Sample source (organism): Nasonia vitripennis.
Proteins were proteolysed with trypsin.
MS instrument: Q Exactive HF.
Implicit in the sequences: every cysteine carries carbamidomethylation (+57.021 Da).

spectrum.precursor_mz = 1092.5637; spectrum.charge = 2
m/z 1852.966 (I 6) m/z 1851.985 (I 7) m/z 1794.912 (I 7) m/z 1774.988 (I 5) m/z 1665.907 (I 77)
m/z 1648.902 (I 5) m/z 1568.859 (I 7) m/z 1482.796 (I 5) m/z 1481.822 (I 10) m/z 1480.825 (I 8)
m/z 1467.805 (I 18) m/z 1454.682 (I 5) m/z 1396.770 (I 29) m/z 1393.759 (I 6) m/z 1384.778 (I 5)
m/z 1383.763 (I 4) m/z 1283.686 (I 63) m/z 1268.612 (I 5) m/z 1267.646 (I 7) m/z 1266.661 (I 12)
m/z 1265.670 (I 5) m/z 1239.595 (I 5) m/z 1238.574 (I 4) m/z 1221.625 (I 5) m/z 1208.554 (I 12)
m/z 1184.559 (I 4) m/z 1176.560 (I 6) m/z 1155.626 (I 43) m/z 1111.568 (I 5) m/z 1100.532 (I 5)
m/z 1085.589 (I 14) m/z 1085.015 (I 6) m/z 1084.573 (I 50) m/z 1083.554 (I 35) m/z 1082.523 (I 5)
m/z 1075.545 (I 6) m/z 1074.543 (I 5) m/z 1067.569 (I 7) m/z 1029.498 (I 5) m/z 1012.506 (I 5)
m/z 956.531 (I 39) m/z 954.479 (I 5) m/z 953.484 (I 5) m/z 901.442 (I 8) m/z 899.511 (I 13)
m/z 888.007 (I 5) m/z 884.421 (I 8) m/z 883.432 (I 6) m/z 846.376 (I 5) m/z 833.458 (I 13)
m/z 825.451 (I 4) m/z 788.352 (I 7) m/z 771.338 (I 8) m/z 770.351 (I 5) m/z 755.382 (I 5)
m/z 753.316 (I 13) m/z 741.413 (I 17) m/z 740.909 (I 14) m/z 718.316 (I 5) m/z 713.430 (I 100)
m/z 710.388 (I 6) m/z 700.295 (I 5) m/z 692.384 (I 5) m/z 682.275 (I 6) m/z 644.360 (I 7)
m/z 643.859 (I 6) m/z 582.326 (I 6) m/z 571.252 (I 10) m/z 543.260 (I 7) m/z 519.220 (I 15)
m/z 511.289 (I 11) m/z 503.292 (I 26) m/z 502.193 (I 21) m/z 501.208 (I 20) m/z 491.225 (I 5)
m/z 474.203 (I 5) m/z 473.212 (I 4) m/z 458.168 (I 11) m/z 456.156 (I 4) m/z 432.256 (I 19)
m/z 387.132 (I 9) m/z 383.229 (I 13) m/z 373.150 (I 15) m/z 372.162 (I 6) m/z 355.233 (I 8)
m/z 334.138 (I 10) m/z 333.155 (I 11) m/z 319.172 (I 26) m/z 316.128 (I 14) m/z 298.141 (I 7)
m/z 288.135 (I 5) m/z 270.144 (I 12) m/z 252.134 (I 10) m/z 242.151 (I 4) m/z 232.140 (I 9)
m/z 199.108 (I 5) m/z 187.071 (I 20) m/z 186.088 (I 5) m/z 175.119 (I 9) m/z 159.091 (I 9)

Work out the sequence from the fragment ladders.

Charge 2+ and m/z 1092.5637 put the neutral mass of the precursor at 2183.113 Da.

Starting from water plus a proton (19.018), the y series reads from the C-terminus:
y1 175.119: +156.101 = R
y2 232.140: +57.021 = G
y3 319.172: +87.032 = S
y4 432.256: +113.084 = L/I
y5 503.292: +71.036 = A
y7 713.430: +210.138 = a gap, perhaps L/I + P
y8 899.511: +186.081 = W
y9 956.531: +57.020 = G
y11 1155.626: +199.095 = a gap, perhaps A + Q
y12 1283.686: +128.060 = Q
y13 1396.770: +113.084 = L/I
y14 1467.805: +71.035 = A
y15 1568.859: +101.054 = T
y16 1665.907: +97.048 = P
y ion 1851.985: +186.078 = a gap, perhaps W, or A + D, or E + G
Taking the last y ion from MH+ leaves 332.14 = a gap that this step does not resolve

b series | from N-terminus | start H+ (1.007):
b2 186.088: +185.081 = a gap, perhaps A + N, or G + Q
b3 333.155: +147.067 = F
b ion 519.220: +186.065 = a gap, perhaps W, or A + D, or E + G
b ion 788.352: +269.132 = a gap that this step does not resolve
b ion 901.442: +113.090 = L/I
b ion 1029.498: +128.056 = Q
b ion 1100.532: +71.034 = A

Between the cleavages of b 1100.532 and y 956.531, by the precursor mass: 128.06 = Q

Putting the steps together: {185.081}F{186.065}PTALQAQGW{210.138}ALSGR. This is not a full sequence. L is written for L/I.

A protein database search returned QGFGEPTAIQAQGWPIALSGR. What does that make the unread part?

The gap of 185.081 is QG, calculated 185.080.
The gap of 186.065 is GE, calculated 186.064.
The gap of 210.138 is PI, calculated 210.137.
Whole peptide: calculated 2183.112 Da, measured 2183.113.

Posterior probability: 0.99
Peaks accounted for: imm(W) at 159.091; y(1) at 175.119; b(2) at 186.088; int. GE at 187.071; int. PT at 199.108; y(2) at 232.140; int. IQ at 242.151; int. PTA-18 at 252.134; int. PTA at 270.144; b(3)-17 at 316.128; y(3) at 319.172; b(3) at 333.155; int. FGE at 334.138; b(4)-17 at 373.150; int. PTAI at 383.229; y(4) at 432.256; a(5) at 491.225; b(5)-18 at 501.208; b(5)-17 at 502.193; y(5) at 503.292; int. PTAIQ at 511.289; b(5) at 519.220; int. PTAIQA at 582.326; b(7)-17 at 700.295; y(7) at 713.430; b(8)-18 at 770.351; b(8) at 788.352; y(16)^2+ at 833.458; b(9)-18 at 883.432; b(9)-17 at 884.421; y(8) at 899.511; b(9) at 901.442; y(9) at 956.531; b(10) at 1029.498; y(10)-17 at 1067.569; b(11)-18 at 1082.523; precursor-18^2+ at 1083.554; b(11) at 1100.532; y(11) at 1155.626; y(12)-18 at 1265.670; y(12)-17 at 1266.661; y(12) at 1283.686; y(13) at 1396.770; y(14) at 1467.805; y(15) at 1568.859; y(16) at 1665.907; y(18) at 1851.985